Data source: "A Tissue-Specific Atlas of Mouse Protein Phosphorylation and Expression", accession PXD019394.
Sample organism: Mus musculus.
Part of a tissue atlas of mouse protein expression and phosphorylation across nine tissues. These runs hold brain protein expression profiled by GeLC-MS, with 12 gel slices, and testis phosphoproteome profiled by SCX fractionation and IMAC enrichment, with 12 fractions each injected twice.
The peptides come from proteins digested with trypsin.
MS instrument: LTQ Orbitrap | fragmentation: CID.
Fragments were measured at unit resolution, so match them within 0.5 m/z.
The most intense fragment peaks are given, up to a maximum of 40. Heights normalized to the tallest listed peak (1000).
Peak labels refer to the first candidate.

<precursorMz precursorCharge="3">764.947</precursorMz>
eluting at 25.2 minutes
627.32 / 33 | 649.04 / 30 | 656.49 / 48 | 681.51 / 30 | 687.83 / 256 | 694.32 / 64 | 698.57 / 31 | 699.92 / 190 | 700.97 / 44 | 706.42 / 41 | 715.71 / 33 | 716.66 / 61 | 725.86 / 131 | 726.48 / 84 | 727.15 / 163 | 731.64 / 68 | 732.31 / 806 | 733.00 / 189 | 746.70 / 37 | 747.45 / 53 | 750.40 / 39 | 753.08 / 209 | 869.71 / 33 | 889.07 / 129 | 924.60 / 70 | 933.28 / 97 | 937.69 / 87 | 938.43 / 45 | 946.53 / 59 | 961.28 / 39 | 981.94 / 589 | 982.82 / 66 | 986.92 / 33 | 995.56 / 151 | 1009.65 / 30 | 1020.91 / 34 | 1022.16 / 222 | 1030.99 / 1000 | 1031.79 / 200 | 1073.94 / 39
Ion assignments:
y16++: 1030.99
p-H3PO4+++: 732.31
y16-H3PO4++ or b8+: 981.94
y16+++: 687.83
y15++: 995.56
y14-H3PO4++: 889.07
y14++: 937.69
y15-H3PO4++: 946.53
y10++: 656.49
b17++: 1073.94
Best match: TMADNS[Phospho]S[Phospho]DEYEEDNKEKK
P(correct): 60%
Lower-ranked matches: TMADNS[Phospho]SDEY[Phospho]EEDNKEKK (confidence 15%); TMADNSS[Phospho]DEY[Phospho]EEDNKEKK (confidence 10%)
Protein: Intraflagellar transport protein 46 homolog (Ift46, A0A5F8MPR6)
Location: 51-68
Species: Mus musculus